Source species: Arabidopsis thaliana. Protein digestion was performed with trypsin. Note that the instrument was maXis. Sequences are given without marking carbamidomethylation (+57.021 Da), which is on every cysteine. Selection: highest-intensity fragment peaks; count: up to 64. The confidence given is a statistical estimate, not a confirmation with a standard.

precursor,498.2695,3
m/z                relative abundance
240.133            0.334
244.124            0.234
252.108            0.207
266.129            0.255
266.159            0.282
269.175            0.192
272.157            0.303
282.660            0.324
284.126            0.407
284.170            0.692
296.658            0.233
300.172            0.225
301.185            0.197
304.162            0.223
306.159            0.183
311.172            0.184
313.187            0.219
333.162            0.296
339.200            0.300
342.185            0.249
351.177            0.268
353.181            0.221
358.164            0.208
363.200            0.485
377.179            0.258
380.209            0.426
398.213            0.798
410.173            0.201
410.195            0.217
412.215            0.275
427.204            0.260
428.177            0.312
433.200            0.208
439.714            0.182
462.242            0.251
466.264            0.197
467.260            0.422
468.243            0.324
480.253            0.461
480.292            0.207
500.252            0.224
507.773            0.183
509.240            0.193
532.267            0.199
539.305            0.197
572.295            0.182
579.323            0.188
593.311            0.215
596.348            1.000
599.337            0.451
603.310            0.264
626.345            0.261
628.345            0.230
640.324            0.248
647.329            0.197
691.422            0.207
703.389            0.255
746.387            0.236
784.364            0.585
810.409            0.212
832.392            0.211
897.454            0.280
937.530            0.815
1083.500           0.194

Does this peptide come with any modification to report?
Negative.

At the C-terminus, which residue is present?
Lysine, K.

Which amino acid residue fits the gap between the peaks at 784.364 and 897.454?
The spacing of 113.090 matches leucine or isoleucine (L/I), whose residue mass is 113.084.

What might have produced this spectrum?
#1 SGPGEKPMIVVNHK (prob. 99%)

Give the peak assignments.
266.159 y2-H2O+, 284.126 internal PGE, 284.170 y2+, 313.187 internal VVN, 342.185 internal PMI, 351.177 internal VNH, 398.213 y3+, 410.173 b5-H2O+, 412.215 internal PGEK, 428.177 b5+, 480.253 y4-NH3+, 579.323 y5-NH3+, 596.348 y5+, 626.345 y11++, 703.389 y13++, 784.364 b8+, 897.454 b9+, 937.530 y8+

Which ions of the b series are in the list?
b5, b8 and b9.

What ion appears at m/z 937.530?
The peak at m/z 937.530 is assigned to y8+, which represents the last 8 residues (PMIVVNHK), charge 1+.